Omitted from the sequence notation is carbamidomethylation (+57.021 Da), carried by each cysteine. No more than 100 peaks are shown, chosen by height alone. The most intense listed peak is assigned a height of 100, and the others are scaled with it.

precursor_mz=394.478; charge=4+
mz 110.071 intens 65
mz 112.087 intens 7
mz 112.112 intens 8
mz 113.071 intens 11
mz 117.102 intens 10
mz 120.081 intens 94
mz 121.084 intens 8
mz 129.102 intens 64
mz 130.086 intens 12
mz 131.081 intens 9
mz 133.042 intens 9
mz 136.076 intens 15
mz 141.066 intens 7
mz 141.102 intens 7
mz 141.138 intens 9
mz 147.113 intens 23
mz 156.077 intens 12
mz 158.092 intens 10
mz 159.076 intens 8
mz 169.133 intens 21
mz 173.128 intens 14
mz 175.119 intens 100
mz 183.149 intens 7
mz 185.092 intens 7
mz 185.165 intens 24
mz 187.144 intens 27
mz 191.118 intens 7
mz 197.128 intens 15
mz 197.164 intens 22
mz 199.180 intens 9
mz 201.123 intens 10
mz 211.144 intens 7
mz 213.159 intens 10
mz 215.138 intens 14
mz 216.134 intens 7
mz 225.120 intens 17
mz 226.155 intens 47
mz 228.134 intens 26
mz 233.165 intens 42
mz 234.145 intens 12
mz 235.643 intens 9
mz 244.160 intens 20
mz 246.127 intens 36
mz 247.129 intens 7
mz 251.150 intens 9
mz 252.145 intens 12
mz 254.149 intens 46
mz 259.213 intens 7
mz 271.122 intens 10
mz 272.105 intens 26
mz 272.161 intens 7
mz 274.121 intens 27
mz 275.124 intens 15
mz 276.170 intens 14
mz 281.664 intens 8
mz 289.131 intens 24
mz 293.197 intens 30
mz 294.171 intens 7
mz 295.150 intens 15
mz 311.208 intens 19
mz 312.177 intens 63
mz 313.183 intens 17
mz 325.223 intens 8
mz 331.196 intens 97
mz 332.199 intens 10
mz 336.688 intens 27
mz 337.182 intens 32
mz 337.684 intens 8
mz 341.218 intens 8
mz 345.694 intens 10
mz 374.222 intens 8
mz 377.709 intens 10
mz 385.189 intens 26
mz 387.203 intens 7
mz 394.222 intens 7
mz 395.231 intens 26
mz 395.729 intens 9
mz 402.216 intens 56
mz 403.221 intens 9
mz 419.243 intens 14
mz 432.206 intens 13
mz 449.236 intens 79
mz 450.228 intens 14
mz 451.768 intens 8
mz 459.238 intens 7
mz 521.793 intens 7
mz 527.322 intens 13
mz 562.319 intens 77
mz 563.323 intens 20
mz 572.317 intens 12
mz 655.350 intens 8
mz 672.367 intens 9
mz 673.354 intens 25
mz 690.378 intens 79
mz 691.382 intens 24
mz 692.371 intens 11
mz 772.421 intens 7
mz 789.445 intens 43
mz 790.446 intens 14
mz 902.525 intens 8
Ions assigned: [(175.119, "y1"), (312.177, "y2"), (449.236, "y3"), (225.120, "y3 2+"), (562.319, "y4"), (281.664, "y4 2+"), (690.378, "y5"), (345.694, "y5 2+"), (789.445, "y6"), (902.525, "y7"), (451.768, "y7 2+"), (289.131, "b2"), (402.216, "b3"), (572.317, "b5"), (158.092, "y1-NH3"), (295.150, "y2-NH3"), (432.206, "y3-NH3"), (673.354, "y5-NH3"), (337.182, "y5-NH3 2+"), (772.421, "y6-NH3"), (521.793, "y9-H2O 2+"), (271.122, "b2-H2O"), (272.105, "b2-NH3"), (385.189, "b3-NH3"), (374.222, "a3"), (131.081, "int. GT-CO"), (141.066, "int. GT-H2O"), (159.076, "int. GT"), (185.165, "int. LV-CO"), (187.144, "int. TL-CO"), (197.128, "int. TL-H2O"), (213.159, "int. LV"), (215.138, "int. TL"), (228.134, "int. VQ"), (246.127, "int. CL-CO"), (247.129, "int. HH-CO"), (251.150, "int. LH"), (254.149, "int. IGT-H2O"), (272.161, "int. IGT"), (274.121, "int. CL"), (275.124, "int. HH"), (341.218, "int. LVQ"), (387.203, "int. CLI"), (110.071, "immonium H"), (112.087, "immonium R-NH3"), (133.042, "immonium C(cam)"), (313.183, "y2 M+1"), (337.684, "y5-NH3 2+ M+1"), (403.221, "b3 M+1"), (563.323, "y4 M+1"), (691.382, "y5 M+1"), (790.446, "y6 M+1")]
Rank 1: KCLIGTLVQLHHR
ID confidence: 0.99
Lower-ranked matches: none found
Mods: only the fixed ones; Monoisotopic mass: 1573.8875 Da; Matched intensity: 59%

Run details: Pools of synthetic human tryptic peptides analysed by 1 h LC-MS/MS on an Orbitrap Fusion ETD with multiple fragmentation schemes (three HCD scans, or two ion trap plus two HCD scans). Conditions of this sample: run type: standard. Spectra were acquired by HCD fragmentation. The sample consists of synthetic peptides.